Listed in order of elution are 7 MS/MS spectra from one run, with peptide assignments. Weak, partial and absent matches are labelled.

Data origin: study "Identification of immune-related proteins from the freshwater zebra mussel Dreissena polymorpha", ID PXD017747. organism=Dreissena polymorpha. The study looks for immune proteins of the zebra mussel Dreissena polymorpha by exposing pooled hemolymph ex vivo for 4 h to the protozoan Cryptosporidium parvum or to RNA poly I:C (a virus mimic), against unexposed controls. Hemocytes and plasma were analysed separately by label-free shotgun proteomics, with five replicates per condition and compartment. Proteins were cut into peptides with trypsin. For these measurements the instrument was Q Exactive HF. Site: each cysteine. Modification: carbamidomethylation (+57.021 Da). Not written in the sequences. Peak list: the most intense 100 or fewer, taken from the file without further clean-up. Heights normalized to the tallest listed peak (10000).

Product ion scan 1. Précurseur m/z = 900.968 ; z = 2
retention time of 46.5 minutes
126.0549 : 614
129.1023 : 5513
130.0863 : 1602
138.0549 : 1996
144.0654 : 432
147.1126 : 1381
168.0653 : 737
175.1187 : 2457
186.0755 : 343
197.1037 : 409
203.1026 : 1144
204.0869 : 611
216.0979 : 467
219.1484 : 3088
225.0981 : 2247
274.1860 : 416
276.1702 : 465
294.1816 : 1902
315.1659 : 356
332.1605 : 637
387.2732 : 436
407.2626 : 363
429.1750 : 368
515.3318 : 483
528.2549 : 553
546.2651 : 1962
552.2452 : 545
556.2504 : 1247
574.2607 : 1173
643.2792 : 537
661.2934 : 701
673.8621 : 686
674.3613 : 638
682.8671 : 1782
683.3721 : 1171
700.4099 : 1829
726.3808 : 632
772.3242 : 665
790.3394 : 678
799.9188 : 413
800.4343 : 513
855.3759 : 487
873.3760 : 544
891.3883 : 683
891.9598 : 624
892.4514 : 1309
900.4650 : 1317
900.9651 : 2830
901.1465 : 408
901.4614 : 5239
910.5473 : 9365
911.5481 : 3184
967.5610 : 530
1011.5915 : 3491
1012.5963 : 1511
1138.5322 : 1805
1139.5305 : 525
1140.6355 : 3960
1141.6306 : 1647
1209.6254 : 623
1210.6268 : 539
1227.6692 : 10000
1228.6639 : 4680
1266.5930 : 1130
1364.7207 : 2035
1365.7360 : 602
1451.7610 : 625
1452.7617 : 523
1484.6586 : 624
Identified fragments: no assignments
Assignment: unknown

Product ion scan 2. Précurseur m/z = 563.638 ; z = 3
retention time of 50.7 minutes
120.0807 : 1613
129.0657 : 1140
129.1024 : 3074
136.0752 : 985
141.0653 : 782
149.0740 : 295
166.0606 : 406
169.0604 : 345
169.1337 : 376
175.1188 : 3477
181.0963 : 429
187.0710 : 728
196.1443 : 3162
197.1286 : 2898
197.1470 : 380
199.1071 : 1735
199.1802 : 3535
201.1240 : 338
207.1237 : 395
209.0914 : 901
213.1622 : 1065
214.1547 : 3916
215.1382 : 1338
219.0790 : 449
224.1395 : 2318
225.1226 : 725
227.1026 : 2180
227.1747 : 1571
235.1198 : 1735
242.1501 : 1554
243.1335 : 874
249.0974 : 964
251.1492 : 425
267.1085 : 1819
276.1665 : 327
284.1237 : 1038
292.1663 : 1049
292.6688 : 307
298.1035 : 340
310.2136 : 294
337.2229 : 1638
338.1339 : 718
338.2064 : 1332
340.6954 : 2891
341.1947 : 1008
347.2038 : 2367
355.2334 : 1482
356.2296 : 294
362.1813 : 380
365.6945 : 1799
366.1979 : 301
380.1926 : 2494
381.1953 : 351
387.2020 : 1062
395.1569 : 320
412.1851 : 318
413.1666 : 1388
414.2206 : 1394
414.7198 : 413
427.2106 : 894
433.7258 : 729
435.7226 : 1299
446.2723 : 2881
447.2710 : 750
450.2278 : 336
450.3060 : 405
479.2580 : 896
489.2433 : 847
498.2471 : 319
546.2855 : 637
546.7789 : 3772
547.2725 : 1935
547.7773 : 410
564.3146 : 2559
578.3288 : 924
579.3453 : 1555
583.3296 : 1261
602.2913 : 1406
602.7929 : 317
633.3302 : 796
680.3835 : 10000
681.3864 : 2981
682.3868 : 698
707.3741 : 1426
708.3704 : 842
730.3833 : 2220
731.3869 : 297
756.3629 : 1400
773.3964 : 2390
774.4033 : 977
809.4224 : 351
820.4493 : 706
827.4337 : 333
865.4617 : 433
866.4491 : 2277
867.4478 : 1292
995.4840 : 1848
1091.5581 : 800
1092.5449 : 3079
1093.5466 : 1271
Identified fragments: 169.0604 int(EG-H2O), 175.1188 y1, 187.0710 int(EG), 199.1071 int(EP-CO), 199.1802 int(LL-CO), 207.1237 int(PH-CO), 209.0914 int(EP-H2O), 214.1547 a2, 215.1382 int(IE-CO), 224.1395 b2-H2O, 225.1226 b2-NH3, 227.1026 int(EP), 227.1747 int(LL), 235.1198 int(PH), 242.1501 b2, 243.1335 int(IE), 276.1665 y2, 284.1237 int(PEG), 292.1663 y5++, 292.6688 y5++ isotope, 337.2229 b3-H2O, 338.2064 b3-NH3, 340.6954 y6++, 341.1947 y6++ isotope, 347.2038 y3, 355.2334 b3, 413.1666 int(EPEG), 433.7258 y8++, 446.2723 y4, 450.3060 b4-H2O, 489.2433 y9-H2O++, 498.2471 y9++, 546.7789 y10++, 579.3453 b5-H2O, 583.3296 y5, 602.2913 y11-H2O++, 602.7929 y11-H2O++ isotope, 680.3835 y6, 681.3864 y6 isotope, 682.3868 y6 2nd isotope, 707.3741 b13++, 809.4224 y7, 866.4491 y8, 867.4478 y8 isotope, 995.4840 y9, 1092.5449 y10, 1093.5466 y10 isotope
Assignment: QLLIEPEGQ(+0.98)PHVATR
ID confidence: confident, 99%
Also possible: nothing close
Elemental formula: C74H121N21O24
Cleavages seen: 12 of 14
Order taken from the database: Q1-L2, I4-E5

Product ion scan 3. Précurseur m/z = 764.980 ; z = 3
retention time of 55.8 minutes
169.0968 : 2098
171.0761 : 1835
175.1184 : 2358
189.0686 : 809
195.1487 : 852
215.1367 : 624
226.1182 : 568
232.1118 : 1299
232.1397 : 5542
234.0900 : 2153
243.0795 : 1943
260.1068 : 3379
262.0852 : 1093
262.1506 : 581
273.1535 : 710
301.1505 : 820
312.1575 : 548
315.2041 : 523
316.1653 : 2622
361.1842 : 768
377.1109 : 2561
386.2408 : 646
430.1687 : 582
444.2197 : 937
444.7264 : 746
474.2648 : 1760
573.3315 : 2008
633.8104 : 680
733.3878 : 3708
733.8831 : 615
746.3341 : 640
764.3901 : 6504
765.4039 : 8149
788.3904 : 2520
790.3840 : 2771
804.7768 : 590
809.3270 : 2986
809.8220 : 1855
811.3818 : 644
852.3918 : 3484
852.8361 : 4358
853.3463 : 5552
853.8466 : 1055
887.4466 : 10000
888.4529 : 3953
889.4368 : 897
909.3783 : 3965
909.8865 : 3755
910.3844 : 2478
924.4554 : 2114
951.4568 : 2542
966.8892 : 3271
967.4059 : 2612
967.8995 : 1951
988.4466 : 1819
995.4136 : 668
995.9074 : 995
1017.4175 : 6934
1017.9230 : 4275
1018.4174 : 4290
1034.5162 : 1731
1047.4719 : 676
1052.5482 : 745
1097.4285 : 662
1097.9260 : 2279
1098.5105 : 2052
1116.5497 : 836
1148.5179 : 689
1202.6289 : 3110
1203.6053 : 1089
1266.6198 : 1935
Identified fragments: 175.1184 y1, 232.1118 a2, 232.1397 y2, 234.0900 int(CT-CO), 260.1068 b2, 262.0852 int(CT), 361.1842 y3, 377.1109 int(CTD), 444.2197 y8++, 474.2648 y4, 573.3315 y5, 790.3840 y7, 809.3270 y14++, 809.8220 y14++ isotope, 852.8361 y15++, 887.4466 y8, 888.4529 y8 isotope, 909.3783 y16++, 909.8865 y16++ isotope, 910.3844 y16++ 2nd isotope, 966.8892 y17++, 1017.4175 y18++, 1017.9230 y18++ isotope, 1018.4174 y18++ 2nd isotope, 1047.4719 y9, 1097.4285 y19++, 1148.5179 y10
Assignment: VCTDLSGCTETCPGCVIEGR with a sodium ion in place of a proton (+21.982 Da); the site is not settled
ID confidence: probable, 90%
Also possible: nothing close
From protein: Uncharacterized protein (DPMN_031324, A0A9D4RH80)
Protein positions: 1944-1963
Taxon: Dreissena polymorpha

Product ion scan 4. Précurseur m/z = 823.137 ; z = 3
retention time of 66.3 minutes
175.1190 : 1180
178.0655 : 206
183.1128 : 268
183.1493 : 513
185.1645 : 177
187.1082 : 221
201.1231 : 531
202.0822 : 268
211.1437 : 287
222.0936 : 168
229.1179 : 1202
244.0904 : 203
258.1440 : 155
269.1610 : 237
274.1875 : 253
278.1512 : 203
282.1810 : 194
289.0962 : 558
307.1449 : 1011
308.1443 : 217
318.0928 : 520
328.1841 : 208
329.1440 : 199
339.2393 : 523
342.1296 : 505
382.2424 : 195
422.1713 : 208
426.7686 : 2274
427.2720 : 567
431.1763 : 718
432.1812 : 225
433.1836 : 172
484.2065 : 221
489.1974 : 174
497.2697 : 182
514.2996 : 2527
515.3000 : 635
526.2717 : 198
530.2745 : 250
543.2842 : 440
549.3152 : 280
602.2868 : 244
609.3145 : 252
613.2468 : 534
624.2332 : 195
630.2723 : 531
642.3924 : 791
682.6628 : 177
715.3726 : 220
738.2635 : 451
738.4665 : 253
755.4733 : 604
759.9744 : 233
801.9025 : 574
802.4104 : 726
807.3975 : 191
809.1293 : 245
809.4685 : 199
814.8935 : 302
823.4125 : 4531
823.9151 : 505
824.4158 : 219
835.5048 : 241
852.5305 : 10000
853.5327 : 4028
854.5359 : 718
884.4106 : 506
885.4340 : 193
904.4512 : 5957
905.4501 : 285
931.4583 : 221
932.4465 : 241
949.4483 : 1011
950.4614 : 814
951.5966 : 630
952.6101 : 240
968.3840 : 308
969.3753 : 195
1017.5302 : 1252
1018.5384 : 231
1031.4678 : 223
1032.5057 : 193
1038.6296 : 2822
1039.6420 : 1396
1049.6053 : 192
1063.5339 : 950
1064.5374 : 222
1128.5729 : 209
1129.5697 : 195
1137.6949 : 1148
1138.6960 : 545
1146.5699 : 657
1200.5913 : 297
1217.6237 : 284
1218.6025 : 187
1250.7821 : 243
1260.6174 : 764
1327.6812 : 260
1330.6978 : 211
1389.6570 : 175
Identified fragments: 175.1190 y1, 183.1493 int(PL-CO), 187.1082 int(VS), 201.1231 a2, 202.0822 int(NS), 211.1437 int(PL), 229.1179 b2, 258.1440 int(KE), 269.1610 int(PK(+43.01)), 328.1841 b3, 329.1440 int(DVN), 339.2393 int(PLK), 382.2424 int(PK(+43.01)L), 426.7686 y7++, 427.2720 y7++ isotope, 497.2697 y4-NH3, 514.2996 y4, 515.3000 y4 isotope, 609.3145 b10++, 642.3924 y5, 755.4733 y6, 759.9744 y13++, 802.4104 b7-H2O, 835.5048 y7-NH3, 852.5305 y7, 853.5327 y7 isotope, 854.5359 y7 2nd isotope, 931.4583 b8-H2O, 951.5966 y8, 1038.6296 y9, 1039.6420 y9 isotope, 1137.6949 y10, 1138.6960 y10 isotope, 1200.5913 b10-NH3, 1217.6237 b10, 1250.7821 y11, 1330.6978 b11
Assignment: LDVNSYKEPK(+43.01)LVSVPLKPIER
ID confidence: probable, 90%
Also possible: nothing close
Elemental formula: C112H187N29O33
Cleavages seen: 12 of 20
From protein: Reelin (DPMN_004902, A0A9D4RW06)
Protein positions: 624-644
Taxon: Dreissena polymorpha
Order taken from the database: L1-D2, N4-E8, P9-K10, P18-E20

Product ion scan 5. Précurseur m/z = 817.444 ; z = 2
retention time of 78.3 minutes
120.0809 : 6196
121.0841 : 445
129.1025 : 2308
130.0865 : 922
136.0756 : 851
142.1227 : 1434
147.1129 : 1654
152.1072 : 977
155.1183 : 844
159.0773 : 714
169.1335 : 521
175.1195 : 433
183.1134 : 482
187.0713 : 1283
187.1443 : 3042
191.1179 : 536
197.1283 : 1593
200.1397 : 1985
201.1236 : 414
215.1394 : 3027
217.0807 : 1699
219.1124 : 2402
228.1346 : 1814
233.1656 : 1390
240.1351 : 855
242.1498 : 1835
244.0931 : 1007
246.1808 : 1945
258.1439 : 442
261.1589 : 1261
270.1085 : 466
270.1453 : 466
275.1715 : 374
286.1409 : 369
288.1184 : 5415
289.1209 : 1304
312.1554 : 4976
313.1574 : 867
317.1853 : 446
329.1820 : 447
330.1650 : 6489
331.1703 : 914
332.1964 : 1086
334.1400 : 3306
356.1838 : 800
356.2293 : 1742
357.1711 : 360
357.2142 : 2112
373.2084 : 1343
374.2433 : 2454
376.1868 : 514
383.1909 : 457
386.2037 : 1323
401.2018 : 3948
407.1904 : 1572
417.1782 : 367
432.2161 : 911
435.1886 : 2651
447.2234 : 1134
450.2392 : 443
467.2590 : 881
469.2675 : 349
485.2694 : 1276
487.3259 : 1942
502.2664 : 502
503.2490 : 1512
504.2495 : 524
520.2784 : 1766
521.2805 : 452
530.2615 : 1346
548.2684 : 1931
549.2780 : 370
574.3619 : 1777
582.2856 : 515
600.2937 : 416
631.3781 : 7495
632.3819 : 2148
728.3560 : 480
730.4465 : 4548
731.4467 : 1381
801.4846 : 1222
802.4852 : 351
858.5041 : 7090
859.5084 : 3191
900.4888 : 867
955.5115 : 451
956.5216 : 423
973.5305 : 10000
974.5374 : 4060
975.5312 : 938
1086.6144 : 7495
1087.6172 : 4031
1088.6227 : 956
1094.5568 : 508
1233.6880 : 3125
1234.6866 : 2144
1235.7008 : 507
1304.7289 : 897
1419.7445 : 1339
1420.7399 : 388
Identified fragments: 120.0809 immonium F, 121.0841 immonium F isotope, 129.1025 y1-H2O, 130.0865 y1-NH3, 147.1129 y1, 159.0773 int(DA-CO), 183.1134 int(SL-H2O), 187.0713 int(DA), 187.1443 a2, 191.1179 int(AF-CO), 197.1283 b2-H2O, 200.1397 int(QV-CO), 201.1236 int(SL), 215.1394 b2, 217.0807 int(TD), 219.1124 int(AF), 228.1346 int(QV), 233.1656 int(FL-CO), 240.1351 int(GSL-H2O), 242.1498 int(LQ), 244.0931 int(DGA), 246.1808 y2, 258.1439 int(GSL), 261.1589 int(FL), 270.1085 int(TDA-H2O), 286.1409 int(LDG), 288.1184 int(TDA), 289.1209 int(TDA) isotope, 312.1554 b3-H2O, 313.1574 b3-H2O isotope, 329.1820 int(SLQ), 330.1650 b3, 331.1703 b3 isotope, 332.1964 int(AFL), 334.1400 int(DAF), 356.2293 y3-H2O, 357.2142 y3-NH3, 373.2084 a4, 374.2433 y3, 376.1868 int(FLD), 383.1909 b4-H2O, 386.2037 int(GSLQ), 401.2018 b4, 435.1886 int(TDAF), 447.2234 int(DAFL), 487.3259 y4, 520.2784 a5, 521.2805 a5 isotope, 530.2615 b5-H2O, 548.2684 b5, 574.3619 y5, 631.3781 y6, 632.3819 y6 isotope, 730.4465 y7, 731.4467 y7 isotope, 801.4846 y8, 802.4852 y8 isotope, 858.5041 y9, 859.5084 y9 isotope, 955.5115 y10-H2O, 956.5216 y10-H2O isotope, 973.5305 y10, 974.5374 y10 isotope, 1086.6144 y11, 1087.6172 y11 isotope, 1088.6227 y11 2nd isotope, 1233.6880 y12, 1234.6866 y12 isotope, 1235.7008 y12 2nd isotope, 1304.7289 y13, 1419.7445 y14, 1420.7399 y14 isotope
Assignment: LTDAFLDGAVGSLQVK
ID confidence: likely, 75%
Also possible: none of these - unlikely, 25%

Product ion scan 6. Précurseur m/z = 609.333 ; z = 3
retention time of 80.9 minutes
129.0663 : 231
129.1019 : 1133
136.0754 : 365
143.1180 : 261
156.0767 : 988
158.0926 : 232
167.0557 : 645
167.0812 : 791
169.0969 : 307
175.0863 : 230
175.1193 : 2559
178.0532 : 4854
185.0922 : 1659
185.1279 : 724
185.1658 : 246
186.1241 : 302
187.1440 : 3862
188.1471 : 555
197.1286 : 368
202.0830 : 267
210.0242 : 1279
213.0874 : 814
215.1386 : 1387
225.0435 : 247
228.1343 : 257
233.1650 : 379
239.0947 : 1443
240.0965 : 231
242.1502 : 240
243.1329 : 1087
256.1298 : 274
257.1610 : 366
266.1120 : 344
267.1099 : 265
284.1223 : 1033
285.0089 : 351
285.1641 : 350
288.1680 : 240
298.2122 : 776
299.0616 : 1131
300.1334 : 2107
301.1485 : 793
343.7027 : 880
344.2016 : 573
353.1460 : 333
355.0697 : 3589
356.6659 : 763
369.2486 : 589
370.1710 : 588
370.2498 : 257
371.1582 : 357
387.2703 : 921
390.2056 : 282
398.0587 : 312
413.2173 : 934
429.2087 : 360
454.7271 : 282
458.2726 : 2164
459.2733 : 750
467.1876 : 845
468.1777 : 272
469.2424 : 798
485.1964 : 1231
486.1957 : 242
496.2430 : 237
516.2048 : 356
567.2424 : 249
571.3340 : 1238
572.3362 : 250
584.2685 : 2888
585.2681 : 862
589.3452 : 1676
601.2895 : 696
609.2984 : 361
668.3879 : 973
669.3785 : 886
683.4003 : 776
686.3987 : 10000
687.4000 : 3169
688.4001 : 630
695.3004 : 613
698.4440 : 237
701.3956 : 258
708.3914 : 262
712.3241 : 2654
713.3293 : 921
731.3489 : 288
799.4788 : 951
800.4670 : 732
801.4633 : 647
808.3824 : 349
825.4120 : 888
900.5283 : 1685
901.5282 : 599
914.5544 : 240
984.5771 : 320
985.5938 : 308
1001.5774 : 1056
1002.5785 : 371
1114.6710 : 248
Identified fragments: 158.0926 y1-NH3, 169.0969 int(PA), 175.1193 y1, 185.0922 a2, 187.1440 int(IT-CO), 188.1471 int(IT-CO) isotope, 197.1286 int(IT-H2O), 202.0830 int(SN), 213.0874 b2, 215.1386 int(IT), 228.1343 int(VQ), 242.1502 int(QI), 256.1298 a3, 257.1610 y2-NH3, 266.1120 b3-H2O, 284.1223 b3, 300.1334 int(PW(+15.99)), 301.1485 int(SNV), 343.7027 y5++, 344.2016 y5++ isotope, 353.1460 b4-H2O, 370.1710 int(PASN), 371.1582 b4, 387.2703 y3, 413.2173 int(IPW(+15.99)), 429.2087 int(SNVQ), 467.1876 b5-H2O, 468.1777 b5-NH3, 469.2424 int(PASNV), 485.1964 b5, 486.1957 b5 isotope, 567.2424 b6-NH3, 571.3340 y4-H2O, 572.3362 y4-H2O isotope, 584.2685 b6, 585.2681 b6 isotope, 589.3452 y4, 669.3785 y5-NH3, 686.3987 y5, 687.4000 y5 isotope, 688.4001 y5 2nd isotope, 695.3004 b7-NH3, 712.3241 b7, 713.3293 b7 isotope, 799.4788 y6, 808.3824 b8-NH3, 825.4120 b8, 900.5283 y7, 901.5282 y7 isotope, 1001.5774 y8, 1002.5785 y8 isotope, 1114.6710 y9
Assignment: DPASNVQITTIPW(+15.99)IVR
ID confidence: likely, 75%
Also possible: none of these - unlikely, 25%

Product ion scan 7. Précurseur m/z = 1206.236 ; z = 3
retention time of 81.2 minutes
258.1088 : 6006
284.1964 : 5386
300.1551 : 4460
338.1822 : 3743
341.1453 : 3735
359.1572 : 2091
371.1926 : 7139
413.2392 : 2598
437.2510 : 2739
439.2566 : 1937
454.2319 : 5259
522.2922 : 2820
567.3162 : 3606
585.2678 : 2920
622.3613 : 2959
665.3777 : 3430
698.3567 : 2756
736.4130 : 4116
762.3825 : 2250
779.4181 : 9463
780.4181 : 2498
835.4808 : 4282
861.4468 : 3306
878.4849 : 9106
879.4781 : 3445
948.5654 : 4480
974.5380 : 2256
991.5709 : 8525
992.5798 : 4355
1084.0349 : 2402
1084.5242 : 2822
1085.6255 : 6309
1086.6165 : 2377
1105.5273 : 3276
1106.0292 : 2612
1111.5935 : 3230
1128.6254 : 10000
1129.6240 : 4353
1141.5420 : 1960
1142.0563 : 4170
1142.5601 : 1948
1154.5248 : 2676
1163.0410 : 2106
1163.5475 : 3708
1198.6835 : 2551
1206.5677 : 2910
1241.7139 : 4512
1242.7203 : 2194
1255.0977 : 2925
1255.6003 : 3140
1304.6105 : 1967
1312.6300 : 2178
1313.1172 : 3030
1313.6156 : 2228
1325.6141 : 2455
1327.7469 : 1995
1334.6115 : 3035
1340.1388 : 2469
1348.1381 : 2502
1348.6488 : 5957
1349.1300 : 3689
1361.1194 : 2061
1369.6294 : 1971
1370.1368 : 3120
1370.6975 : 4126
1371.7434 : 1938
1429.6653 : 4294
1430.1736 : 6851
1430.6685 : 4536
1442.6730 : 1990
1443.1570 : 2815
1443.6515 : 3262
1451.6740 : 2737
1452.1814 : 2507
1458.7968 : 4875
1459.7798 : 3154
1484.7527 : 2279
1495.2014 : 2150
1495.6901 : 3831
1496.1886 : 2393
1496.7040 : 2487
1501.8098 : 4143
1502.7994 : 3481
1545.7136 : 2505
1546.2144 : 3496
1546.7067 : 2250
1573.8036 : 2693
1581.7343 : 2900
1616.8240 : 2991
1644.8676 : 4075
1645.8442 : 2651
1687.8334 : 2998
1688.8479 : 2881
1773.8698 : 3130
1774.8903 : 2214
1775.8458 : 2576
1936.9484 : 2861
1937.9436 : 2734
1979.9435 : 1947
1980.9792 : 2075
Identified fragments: no assignments
Assignment: none found